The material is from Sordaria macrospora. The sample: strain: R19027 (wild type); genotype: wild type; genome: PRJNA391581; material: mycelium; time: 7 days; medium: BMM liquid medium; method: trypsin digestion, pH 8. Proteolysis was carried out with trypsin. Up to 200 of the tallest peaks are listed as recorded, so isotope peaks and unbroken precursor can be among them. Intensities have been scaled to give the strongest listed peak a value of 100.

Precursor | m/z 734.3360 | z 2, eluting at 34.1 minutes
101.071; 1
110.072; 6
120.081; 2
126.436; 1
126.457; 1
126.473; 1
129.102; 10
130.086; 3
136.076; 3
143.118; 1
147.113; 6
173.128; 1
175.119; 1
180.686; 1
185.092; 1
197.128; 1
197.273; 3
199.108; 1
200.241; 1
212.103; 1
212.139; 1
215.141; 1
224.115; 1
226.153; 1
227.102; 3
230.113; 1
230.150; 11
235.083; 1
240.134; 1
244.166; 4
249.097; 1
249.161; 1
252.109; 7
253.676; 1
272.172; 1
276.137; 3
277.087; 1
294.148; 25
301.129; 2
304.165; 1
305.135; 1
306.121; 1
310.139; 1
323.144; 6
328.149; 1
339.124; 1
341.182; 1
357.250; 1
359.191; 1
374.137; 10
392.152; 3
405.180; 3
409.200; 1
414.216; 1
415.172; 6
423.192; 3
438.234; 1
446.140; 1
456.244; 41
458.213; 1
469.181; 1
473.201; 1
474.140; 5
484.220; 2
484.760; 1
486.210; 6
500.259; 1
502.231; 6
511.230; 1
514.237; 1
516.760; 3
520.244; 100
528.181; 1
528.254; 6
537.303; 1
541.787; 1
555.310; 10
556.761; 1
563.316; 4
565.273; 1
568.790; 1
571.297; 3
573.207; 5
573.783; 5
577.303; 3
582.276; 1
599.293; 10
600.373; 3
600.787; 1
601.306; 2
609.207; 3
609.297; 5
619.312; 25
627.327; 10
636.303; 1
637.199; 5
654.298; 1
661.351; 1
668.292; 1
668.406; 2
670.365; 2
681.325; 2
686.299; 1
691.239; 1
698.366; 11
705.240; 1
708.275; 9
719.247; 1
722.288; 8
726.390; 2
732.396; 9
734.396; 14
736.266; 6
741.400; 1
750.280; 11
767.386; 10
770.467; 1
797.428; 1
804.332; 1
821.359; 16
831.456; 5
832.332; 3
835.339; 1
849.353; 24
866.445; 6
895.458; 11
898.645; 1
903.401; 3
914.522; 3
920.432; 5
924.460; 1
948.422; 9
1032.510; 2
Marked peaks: 520.244 -> y4, 456.244 -> y4-CH4SO, 294.148 -> y2, 619.312 -> y5, 849.353 -> b7, 821.359 -> a7, 895.458 -> y7, 230.150 -> y2-CH4SO, 129.102 -> y1-H2O, 555.310 -> y5-CH4SO, 374.137 -> int(PEM(ox)), 948.422 -> b8, 708.275 -> a6, 732.396 -> y6, 252.109 -> int(NH), 736.266 -> b6, 110.072 -> immonium H, 502.231 -> y4-H2O, 486.210 -> int(ANHY), 415.172 -> int(NHY), 147.113 -> y1, 528.254 -> int(NHYI), 323.144 -> int(ANH), 920.432 -> a8, 609.297 -> y10²⁺, 573.783 -> y9²⁺, 573.207 -> b5, 474.140 -> int(C(triox)ANH), 831.456 -> y7-CH4SO, 405.180 -> y3-H2O, 227.102 -> int(PE), 832.332 -> b7-NH3, 516.760 -> y8²⁺, 577.303 -> y10-CH4SO²⁺, 423.192 -> y3, 130.086 -> y1-NH3, 136.076 -> immonium Y, 276.137 -> y2-H2O, 601.306 -> y5-H2O, 1032.510 -> y8, 301.129 -> int(HY), 484.760 -> y8-CH4SO²⁺, 719.247 -> b6-NH3, 541.787 -> y9-CH4SO²⁺, 600.787 -> y10-NH3²⁺, 199.108 -> int(PE-CO), 224.115 -> int(NH-CO), 565.273 -> y9-NH3²⁺, 197.128 -> int(VP), 514.237 -> b9-H2O²⁺, 359.191 -> y3-CH4SO
Peptide candidates:
1) VC(triox)ANHYIVPEM(ox)K [strong, 85%]
Mods: trioxidation on C2 and oxidation on M11; Molecular formula: C62H98N16O21S2; Monoisotopic mass: 1466.6534 Da; Explained intensity: 71%; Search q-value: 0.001